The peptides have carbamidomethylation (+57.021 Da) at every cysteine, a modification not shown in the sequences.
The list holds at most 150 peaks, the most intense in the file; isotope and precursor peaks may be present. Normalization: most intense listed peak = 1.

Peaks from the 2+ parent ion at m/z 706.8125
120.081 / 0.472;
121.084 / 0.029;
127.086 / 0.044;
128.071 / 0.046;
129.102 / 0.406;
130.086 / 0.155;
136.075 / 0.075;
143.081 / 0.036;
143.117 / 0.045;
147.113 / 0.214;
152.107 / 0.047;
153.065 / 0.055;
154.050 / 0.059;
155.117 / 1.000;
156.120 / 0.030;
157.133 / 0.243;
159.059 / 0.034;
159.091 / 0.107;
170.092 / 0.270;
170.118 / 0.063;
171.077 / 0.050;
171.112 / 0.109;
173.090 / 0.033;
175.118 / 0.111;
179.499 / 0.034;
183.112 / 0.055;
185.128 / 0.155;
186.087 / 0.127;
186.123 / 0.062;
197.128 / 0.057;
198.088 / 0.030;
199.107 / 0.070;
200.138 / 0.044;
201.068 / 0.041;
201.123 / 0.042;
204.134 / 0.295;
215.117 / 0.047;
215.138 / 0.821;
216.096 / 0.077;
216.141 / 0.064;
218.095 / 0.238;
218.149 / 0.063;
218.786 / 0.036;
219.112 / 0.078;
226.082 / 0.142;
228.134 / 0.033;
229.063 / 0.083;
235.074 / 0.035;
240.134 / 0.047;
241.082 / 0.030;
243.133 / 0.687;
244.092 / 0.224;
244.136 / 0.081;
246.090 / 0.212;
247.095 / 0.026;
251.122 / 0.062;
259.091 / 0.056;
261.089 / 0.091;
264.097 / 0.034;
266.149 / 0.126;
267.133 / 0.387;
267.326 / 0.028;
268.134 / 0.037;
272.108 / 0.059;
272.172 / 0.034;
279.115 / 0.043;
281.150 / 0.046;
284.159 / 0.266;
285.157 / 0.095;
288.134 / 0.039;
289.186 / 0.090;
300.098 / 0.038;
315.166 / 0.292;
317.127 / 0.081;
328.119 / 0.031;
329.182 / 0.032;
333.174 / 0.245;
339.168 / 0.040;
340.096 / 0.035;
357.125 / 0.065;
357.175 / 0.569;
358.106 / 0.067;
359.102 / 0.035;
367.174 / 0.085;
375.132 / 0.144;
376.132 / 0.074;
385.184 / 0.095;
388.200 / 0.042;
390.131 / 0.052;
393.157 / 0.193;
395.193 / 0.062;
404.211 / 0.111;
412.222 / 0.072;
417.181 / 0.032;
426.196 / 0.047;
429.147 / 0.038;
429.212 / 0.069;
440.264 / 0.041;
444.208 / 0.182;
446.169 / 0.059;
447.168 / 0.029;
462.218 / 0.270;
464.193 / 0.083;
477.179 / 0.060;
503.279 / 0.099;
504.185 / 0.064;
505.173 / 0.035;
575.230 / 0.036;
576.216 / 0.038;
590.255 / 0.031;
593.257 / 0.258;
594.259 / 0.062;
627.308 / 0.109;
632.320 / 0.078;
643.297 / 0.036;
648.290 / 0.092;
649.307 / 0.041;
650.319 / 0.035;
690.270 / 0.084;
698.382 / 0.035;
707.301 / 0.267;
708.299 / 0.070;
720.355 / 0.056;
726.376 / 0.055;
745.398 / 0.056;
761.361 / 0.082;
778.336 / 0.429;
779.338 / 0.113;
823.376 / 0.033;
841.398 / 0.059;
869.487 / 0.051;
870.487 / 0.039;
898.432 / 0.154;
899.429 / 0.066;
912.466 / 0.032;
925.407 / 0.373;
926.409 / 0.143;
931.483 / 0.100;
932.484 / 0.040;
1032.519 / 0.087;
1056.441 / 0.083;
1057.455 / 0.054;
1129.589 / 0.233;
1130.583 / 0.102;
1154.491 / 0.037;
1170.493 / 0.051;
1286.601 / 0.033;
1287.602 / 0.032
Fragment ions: y1 +K = 147.11; y2 +G = 204.13; y3 +E = 333.17; y4 +E = 462.22; y5 +M = 593.26; y7 +AN = 778.34; y8 +F = 925.41; y9 +M = 1056.44; y10 +N = 1170.49; b2 +LE = 243.13; b3 +N = 357.18; y1-18 = 129.10; y1-17 = 130.09; y2-18 = 186.12; y3-18 = 315.17; y4-18 = 444.21; y6-17 = 690.27; b3-18 = 339.17; a2 = 215.14; a3 = 329.18; int. ANM = 317.13; int. ENM = 375.13; int. MEE = 390.13; int. NMF = 393.16; int. ANME = 446.17; int. NMFA = 464.19; immonium F = 120.08; immonium F 13C = 121.08; a2 13C = 216.14; b2 13C = 244.14; int. ENM 13C = 376.13; int. ANME 13C = 447.17; y5 13C = 594.26; y7 13C = 779.34; y8 13C = 926.41
Candidates:
* LENMFANMEEGK (very high)
PTMs: none; Error: -0.5 ppm; Share of listed intensity explained: 43%; Cleavages seen: 9 of 11; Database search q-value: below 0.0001; From protein: Translation initiation factor IF-2 (infB, B4F2B9); Position in protein: 700-711; Order not shown by the fragments: L1-E2, A6-N7

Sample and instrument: Species in the dataset: Candida albicans and Proteus mirabilis HI4320. The peptides result from digestion with trypsin. Instrument: Q Exactive HF.